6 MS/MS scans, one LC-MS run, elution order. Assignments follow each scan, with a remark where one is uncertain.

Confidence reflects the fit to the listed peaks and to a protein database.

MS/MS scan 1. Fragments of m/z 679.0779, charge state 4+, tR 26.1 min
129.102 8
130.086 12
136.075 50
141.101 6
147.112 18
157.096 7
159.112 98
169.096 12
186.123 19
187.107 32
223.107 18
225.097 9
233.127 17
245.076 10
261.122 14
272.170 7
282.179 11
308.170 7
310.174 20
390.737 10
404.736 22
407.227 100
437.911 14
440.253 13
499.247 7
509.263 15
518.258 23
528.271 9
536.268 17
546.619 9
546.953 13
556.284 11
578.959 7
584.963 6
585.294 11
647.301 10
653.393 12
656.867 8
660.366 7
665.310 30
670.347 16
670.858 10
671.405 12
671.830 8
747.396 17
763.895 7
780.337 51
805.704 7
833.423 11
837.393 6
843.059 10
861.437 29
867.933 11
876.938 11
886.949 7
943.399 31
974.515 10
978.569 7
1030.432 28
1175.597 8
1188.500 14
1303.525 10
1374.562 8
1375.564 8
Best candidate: SVIK[Carbamidomethyl]SVHAVHSHADGTSYDEEPYK
Est. probability: 0.70
Other contenders: nothing close
Fragment matches:
129.102 8 y1-H2O
130.086 12 y1-NH3
136.075 50 imm(Y)
141.101 6 ?
147.112 18 y1
157.096 7 ?
159.112 98 a2
169.096 12 b2-H2O
186.123 19 ?
187.107 32 b2
223.107 18 ?
225.097 9 int HS
233.127 17 int PY-CO
245.076 10 int DE
261.122 14 int PY
272.170 7 ?
282.179 11 b3-H2O
308.170 7 int VHA
310.174 20 y2
390.737 10 ?
404.736 22 b7^2+
407.227 100 y3
437.911 14 ?
440.253 13 b8^2+
499.247 7 ?
509.263 15 b14^3+
518.258 23 y4-H2O
528.271 9 b15^3+
536.268 17 y4
546.619 9 ?
546.953 13 ?
556.284 11 ?
578.959 7 ?
584.963 6 ?
585.294 11 ?
647.301 10 y5-H2O
653.393 12 b6-H2O
656.867 8 ?
660.366 7 ?
665.310 30 y5
670.347 16 ?
670.858 10 ?
671.405 12 b6
671.830 8 ?
747.396 17 ?
763.895 7 ?
780.337 51 y6
805.704 7 ?
833.423 11 b16-H2O^2+
837.393 6 ?
843.059 10 y22^3+
861.437 29 ?
867.933 11 ?
876.938 11 b17-H2O^2+
886.949 7 ?
943.399 31 y7
974.515 10 ?
978.569 7 b9
1030.432 28 y8
1175.597 8 ?
1188.500 14 y10
1303.525 10 y11
1374.562 8 y12
1375.564 8 y12 isotope

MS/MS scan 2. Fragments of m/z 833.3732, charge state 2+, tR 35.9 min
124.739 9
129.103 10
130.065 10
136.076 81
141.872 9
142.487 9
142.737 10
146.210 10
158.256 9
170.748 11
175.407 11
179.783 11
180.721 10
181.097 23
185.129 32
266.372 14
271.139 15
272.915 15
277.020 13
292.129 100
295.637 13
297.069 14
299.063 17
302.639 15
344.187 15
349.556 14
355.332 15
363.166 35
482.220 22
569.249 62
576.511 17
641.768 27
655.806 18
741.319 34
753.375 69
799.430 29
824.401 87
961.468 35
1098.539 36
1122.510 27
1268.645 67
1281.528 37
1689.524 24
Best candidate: IAAQ[Deamidated]C[Carbamidomethyl]C[Carbamidomethyl]HAALSC[Carbamidomethyl]FR
Est. probability: 0.55
Other contenders: IAAQC[Carbamidomethyl]C[Carbamidomethyl]HAALSC[Carbamidomethyl]FR at M+1, 0.35
Fragment matches, assuming the first:
124.739 9 ?
129.103 10 ?
130.065 10 ?
136.076 81 ?
141.872 9 ?
142.487 9 ?
142.737 10 ?
146.210 10 ?
158.256 9 ?
170.748 11 ?
175.407 11 ?
179.783 11 ?
180.721 10 ?
181.097 23 ?
185.129 32 b2
266.372 14 ?
271.139 15 ?
272.915 15 ?
277.020 13 ?
292.129 100 ?
295.637 13 ?
297.069 14 ?
299.063 17 ?
302.639 15 ?
344.187 15 ?
349.556 14 ?
355.332 15 ?
363.166 35 ?
482.220 22 y3
569.249 62 y4
576.511 17 ?
641.768 27 ?
655.806 18 ?
741.319 34 y12^2+
753.375 69 y6
799.430 29 ?
824.401 87 y7
961.468 35 y8
1098.539 36 ?
1122.510 27 ?
1268.645 67 ?
1281.528 37 y10
1689.524 24 ?

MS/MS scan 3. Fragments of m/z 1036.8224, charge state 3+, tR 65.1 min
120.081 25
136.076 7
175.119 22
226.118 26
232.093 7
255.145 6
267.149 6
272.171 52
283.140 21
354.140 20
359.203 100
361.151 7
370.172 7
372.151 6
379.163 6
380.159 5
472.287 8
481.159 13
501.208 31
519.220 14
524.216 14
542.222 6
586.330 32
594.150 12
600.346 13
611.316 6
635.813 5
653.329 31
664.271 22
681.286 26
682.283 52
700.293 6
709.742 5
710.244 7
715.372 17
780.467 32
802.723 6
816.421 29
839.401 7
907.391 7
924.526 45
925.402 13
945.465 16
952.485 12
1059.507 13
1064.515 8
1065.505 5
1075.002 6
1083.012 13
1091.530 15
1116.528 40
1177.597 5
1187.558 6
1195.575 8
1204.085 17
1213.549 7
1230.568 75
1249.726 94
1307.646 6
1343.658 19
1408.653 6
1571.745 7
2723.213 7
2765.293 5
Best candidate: SGSFYSAPQPANSLQNNINGNETENISPR at M+2
Est. probability: 0.99
Other contenders: nothing close
Matched intensity: 60%
Bonds covered: 18 of 28
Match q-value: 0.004
Fragment matches:
120.081 25 imm(F)
136.076 7 imm(Y)
175.119 22 y1
226.118 26 int PQ
232.093 7 b3
255.145 6 y2-NH3
267.149 6 ?
272.171 52 y2
283.140 21 int PAN
354.140 20 ?
359.203 100 y3
361.151 7 b4-H2O
370.172 7 int PANS
372.151 6 ?
379.163 6 b4
380.159 5 ?
472.287 8 y4
481.159 13 ?
501.208 31 ?
519.220 14 ?
524.216 14 b5-H2O
542.222 6 b5
586.330 32 y5
594.150 12 ?
600.346 13 ?
611.316 6 int PANSLQ
635.813 5 ?
653.329 31 ?
664.271 22 ?
681.286 26 ?
682.283 52 b7-H2O
700.293 6 b7
709.742 5 ?
710.244 7 ?
715.372 17 y6
780.467 32 ?
802.723 6 ?
816.421 29 y7
839.401 7 ?
907.391 7 b9-H2O
924.526 45 ?
925.402 13 b9
945.465 16 y8
952.485 12 ?
1059.507 13 y9
1064.515 8 ?
1065.505 5 ?
1075.002 6 ?
1083.012 13 y20-NH3^2+
1091.530 15 y20^2+
1116.528 40 y10
1177.597 5 ?
1187.558 6 ?
1195.575 8 y22-NH3^2+
1204.085 17 y22^2+
1213.549 7 y11-NH3
1230.568 75 y11
1249.726 94 ?
1307.646 6 ?
1343.658 19 y12
1408.653 6 ?
1571.745 7 y14
2723.213 7 ?
2765.293 5 ?

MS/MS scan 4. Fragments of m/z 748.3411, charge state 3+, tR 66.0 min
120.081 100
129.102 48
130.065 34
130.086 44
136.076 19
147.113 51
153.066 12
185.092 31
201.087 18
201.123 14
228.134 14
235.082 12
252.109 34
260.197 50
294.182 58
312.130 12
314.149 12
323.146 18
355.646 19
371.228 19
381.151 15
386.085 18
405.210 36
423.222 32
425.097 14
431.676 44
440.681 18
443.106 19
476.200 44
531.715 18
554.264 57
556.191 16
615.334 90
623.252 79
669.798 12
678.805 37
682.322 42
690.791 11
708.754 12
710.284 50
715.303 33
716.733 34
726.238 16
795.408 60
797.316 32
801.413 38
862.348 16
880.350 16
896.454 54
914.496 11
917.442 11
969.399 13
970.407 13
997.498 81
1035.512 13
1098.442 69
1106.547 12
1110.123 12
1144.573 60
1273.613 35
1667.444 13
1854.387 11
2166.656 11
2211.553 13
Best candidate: NHADGGASSTAEFTTLQMEFK at M+1
Est. probability: 0.99
Other contenders: nothing close
Matched intensity: 64%
Bonds covered: 15 of 20
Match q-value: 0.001
Fragment matches:
120.081 100 imm(F)
129.102 48 y1-H2O
130.065 34 ?
130.086 44 y1-NH3
136.076 19 ?
147.113 51 y1
153.066 12 ?
185.092 31 ?
201.087 18 int AE
201.123 14 ?
228.134 14 ?
235.082 12 b2-NH3
252.109 34 b2
260.197 50 ?
294.182 58 y2
312.130 12 b7^2+
314.149 12 ?
323.146 18 b3
355.646 19 b8^2+
371.228 19 ?
381.151 15 int HADG
386.085 18 ?
405.210 36 y3-H2O
423.222 32 y3
425.097 14 ?
431.676 44 ?
440.681 18 b10-H2O^2+
443.106 19 ?
476.200 44 b11-H2O^2+
531.715 18 ?
554.264 57 y4
556.191 16 ?
615.334 90 ?
623.252 79 b7
669.798 12 ?
678.805 37 ?
682.322 42 y5
690.791 11 ?
708.754 12 ?
710.284 50 b8
715.303 33 b15-H2O^2+
716.733 34 ?
726.238 16 ?
795.408 60 y6
797.316 32 b9
801.413 38 ?
862.348 16 ?
880.350 16 b10-H2O
896.454 54 y7
914.496 11 ?
917.442 11 ?
969.399 13 b11
970.407 13 b11 isotope
997.498 81 y8
1035.512 13 ?
1098.442 69 b12
1106.547 12 ?
1110.123 12 ?
1144.573 60 y9
1273.613 35 y10
1667.444 13 ?
1854.387 11 ?
2166.656 11 ?
2211.553 13 ?

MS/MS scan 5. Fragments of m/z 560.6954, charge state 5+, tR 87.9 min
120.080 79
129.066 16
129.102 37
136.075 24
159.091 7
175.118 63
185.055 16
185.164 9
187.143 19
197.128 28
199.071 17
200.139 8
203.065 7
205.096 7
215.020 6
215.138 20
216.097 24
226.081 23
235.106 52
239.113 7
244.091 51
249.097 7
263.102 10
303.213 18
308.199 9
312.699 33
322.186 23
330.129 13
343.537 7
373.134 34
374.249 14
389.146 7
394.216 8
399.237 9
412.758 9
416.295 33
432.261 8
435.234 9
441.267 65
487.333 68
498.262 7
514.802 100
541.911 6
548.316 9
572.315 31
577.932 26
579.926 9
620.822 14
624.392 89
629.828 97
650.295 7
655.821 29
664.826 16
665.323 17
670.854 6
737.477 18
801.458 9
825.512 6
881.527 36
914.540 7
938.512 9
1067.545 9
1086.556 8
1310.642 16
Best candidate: NEEYNLLHTITLVDDFGSIHALKR at M+1
Est. probability: 0.98
Other contenders: nothing close
Matched intensity: 81%
Bonds covered: 14 of 23
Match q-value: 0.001
Fragment matches:
120.080 79 imm(F)
129.066 16 ?
129.102 37 ?
136.075 24 imm(Y)
159.091 7 ?
175.118 63 y1
185.055 16 ?
185.164 9 ?
187.143 19 int TI-CO
197.128 28 int TI-H2O
199.071 17 ?
200.139 8 y3-NH3^2+
203.065 7 ?
205.096 7 int FG
215.020 6 ?
215.138 20 int TI
216.097 24 a2
226.081 23 b2-H2O
235.106 52 int DF-CO
239.113 7 int HT
244.091 51 b2
249.097 7 ?
263.102 10 int DF
303.213 18 y2
308.199 9 ?
312.699 33 y5^2+
322.186 23 int IHA
330.129 13 int VDD
343.537 7 y9^3+
373.134 34 b3
374.249 14 ?
389.146 7 ?
394.216 8 ?
399.237 9 ?
412.758 9 y7^2+
416.295 33 y3
432.261 8 y8-H2O^2+
435.234 9 ?
441.267 65 y8^2+
487.333 68 y4
498.262 7 ?
514.802 100 y9^2+
541.911 6 ?
548.316 9 ?
572.315 31 y10^2+
577.932 26 ?
579.926 9 ?
620.822 14 y11-H2O^2+
624.392 89 y5
629.828 97 y11^2+
650.295 7 ?
655.821 29 b11-H2O^2+
664.826 16 b11^2+
665.323 17 b11^2+ isotope
670.854 6 y12-NH3^2+
737.477 18 y6
801.458 9 ?
825.512 6 ?
881.527 36 y8
914.540 7 ?
938.512 9 ?
1067.545 9 ?
1086.556 8 ?
1310.642 16 b11-H2O

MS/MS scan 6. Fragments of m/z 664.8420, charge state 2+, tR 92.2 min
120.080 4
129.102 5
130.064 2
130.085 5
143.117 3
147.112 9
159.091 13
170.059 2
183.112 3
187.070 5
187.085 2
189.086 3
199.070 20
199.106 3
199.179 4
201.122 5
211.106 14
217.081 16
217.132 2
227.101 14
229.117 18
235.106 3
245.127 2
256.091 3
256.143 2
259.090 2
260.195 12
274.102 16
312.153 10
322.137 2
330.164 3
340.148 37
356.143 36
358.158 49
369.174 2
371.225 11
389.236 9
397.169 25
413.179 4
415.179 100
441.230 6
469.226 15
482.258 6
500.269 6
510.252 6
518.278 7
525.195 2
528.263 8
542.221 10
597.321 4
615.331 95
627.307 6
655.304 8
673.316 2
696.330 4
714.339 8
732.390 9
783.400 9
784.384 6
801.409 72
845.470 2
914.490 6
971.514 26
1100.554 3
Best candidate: [Formyl]-ISEGIWPEEIK
Est. probability: 0.90
Other contenders: nothing close
Matched intensity: 89%
Bonds covered: 9 of 10
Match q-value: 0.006
Fragment matches:
120.080 4 ?
129.102 5 y1-H2O
130.064 2 ?
130.085 5 y1-NH3
143.117 3 ?
147.112 9 y1
159.091 13 imm(W)
170.059 2 ?
183.112 3 ?
187.070 5 int EG
187.085 2 ?
189.086 3 int SE-CO
199.070 20 int SE-H2O
199.106 3 int PE-CO
199.179 4 ?
201.122 5 a2
211.106 14 b2-H2O
217.081 16 int SE
217.132 2 ?
227.101 14 int PE
229.117 18 b2
235.106 3 ?
245.127 2 ?
256.091 3 int SEG-H2O
256.143 2 ?
259.090 2 int EE
260.195 12 y2
274.102 16 int SEG
312.153 10 ?
322.137 2 ?
330.164 3 a3
340.148 37 b3-H2O
356.143 36 int PEE
358.158 49 b3
369.174 2 ?
371.225 11 y3-H2O
389.236 9 y3
397.169 25 b4-H2O
413.179 4 int WPE
415.179 100 b4
441.230 6 ?
469.226 15 int PEEI
482.258 6 ?
500.269 6 y4-H2O
510.252 6 b5-H2O
518.278 7 y4
525.195 2 ?
528.263 8 b5
542.221 10 int WPEE
597.321 4 y5-H2O
615.331 95 y5
627.307 6 ?
655.304 8 ?
673.316 2 ?
696.330 4 b6-H2O
714.339 8 b6
732.390 9 ?
783.400 9 y6-H2O
784.384 6 y6-NH3
801.409 72 y6
845.470 2 ?
914.490 6 y7
971.514 26 y8
1100.554 3 y9

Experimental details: Species sampled: Saccharomyces cerevisiae. Immunopurified OST complexes (Ost4-1D4 tag) digested by FASP with trypsin; for site occupancy, peptides deglycosylated with EndoH; C18 ZipTip desalting; nanoLC C18 on Q Exactive, HCD data-dependent MS/MS (400–2000 m/z for occupancy, 800–2000 m/z for glycoprofiling). The sample was digested using trypsin. Instrument and fragmentation method: Q Exactive, HCD.